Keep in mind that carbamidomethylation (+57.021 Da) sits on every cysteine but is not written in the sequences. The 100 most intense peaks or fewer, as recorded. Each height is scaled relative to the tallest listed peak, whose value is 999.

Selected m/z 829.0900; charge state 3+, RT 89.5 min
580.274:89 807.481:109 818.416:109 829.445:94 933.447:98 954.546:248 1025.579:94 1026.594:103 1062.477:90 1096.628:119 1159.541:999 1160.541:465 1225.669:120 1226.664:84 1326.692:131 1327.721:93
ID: RPGQLVVGFAAETPEDQAEMLAR (0.90)
Monoisotopic mass: 2484.2431 Da
Mass error: +2.0 ppm
Backbone bonds with an ion: 9 of 22
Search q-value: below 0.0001
Precursor neutral mass: 2484.248 Da
Order not shown by the fragments: R1-G8, Q17-R23
Peak labels: 818.42 is y7 | 933.45 is y8 | 1062.48 is y9 | 1159.54 is y10 | 580.27 is y10(2+) | 807.48 is b8 | 954.55 is b9 | 1025.58 is b10 | 1096.63 is b11 | 1225.67 is b12 | 1326.69 is b13 | 1160.54 is y10 isotope | 1226.66 is b12 isotope

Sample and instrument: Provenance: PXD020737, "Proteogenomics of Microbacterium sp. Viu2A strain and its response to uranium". The sample under study is from Microbacterium sp. Sample conditions: strain: Viu2A. The protein sample was treated with trypsin for digestion. Acquisition instrument: Q Exactive HF.